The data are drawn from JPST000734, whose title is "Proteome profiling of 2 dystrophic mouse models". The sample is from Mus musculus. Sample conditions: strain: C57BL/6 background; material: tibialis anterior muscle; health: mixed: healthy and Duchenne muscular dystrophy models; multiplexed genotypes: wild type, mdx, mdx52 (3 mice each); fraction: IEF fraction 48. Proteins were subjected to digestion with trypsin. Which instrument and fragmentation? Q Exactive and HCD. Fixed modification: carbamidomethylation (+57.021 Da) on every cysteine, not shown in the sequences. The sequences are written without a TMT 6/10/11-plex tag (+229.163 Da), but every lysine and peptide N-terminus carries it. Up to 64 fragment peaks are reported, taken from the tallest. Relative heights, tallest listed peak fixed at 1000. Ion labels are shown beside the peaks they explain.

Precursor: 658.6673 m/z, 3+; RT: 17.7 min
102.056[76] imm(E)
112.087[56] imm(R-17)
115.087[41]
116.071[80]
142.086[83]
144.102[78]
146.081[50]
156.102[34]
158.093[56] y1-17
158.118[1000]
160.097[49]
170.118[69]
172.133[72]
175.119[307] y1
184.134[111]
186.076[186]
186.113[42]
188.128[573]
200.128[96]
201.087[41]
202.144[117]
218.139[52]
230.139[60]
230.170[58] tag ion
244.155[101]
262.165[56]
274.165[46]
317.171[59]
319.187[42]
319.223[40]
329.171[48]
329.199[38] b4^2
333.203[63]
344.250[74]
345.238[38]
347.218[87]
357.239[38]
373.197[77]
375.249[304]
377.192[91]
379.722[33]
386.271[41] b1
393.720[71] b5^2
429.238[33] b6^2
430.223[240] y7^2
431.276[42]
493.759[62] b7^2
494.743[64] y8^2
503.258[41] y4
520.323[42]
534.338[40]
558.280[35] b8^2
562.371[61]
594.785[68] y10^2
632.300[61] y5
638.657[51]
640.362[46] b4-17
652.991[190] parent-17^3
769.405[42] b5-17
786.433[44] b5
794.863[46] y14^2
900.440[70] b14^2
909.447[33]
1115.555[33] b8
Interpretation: RAAEEAEEAREQAER
Match probability: 0.99
PTMs: only the fixed ones
Chemical formula: C76[13C]4H133N26[15N]O31
Calculated mass: 1972.9765 Da
Cleavages seen: 9 of 14
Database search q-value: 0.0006
From protein: Plectin (Plec, Q9QXS1)
Stretches of unproven order: A2-E4, A9-R10, Q12-E14